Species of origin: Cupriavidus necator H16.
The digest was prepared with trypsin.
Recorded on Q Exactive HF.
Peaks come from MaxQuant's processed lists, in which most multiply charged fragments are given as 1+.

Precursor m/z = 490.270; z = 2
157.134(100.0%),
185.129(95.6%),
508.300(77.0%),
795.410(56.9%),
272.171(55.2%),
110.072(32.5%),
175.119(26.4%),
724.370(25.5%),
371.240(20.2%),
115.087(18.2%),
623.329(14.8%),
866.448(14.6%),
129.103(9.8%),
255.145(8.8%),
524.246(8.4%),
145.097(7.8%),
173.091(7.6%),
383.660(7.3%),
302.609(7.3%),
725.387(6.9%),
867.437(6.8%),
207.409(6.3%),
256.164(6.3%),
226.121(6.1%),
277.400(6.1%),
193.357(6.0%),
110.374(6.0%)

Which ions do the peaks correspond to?
175.119 = y1 +R | 272.171 = y2 +P | 371.240 = y3 +V | 508.300 = y4 +H | 623.329 = y5 +D | 724.370 = y6 +T | 795.410 = y7 +A | 866.448 = y8 +A | 185.129 = b2 +LA | 256.164 = b3 +A | 255.145 = y2-NH3 | 157.134 = a2 | 145.097 = int AT-CO | 173.091 = int AT | 110.072 = immonium H

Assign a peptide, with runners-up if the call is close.
LAATDHVPR [firm]

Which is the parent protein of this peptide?
DUF3106 domain-containing protein (H16_A1032, Q0KCU7), residues 156 to 164.

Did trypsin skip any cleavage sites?
None present.

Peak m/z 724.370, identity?
At m/z 724.370: y6, corresponding to the last 6 residues (TDHVPR), charge 1+.

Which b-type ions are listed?
b2 and b3.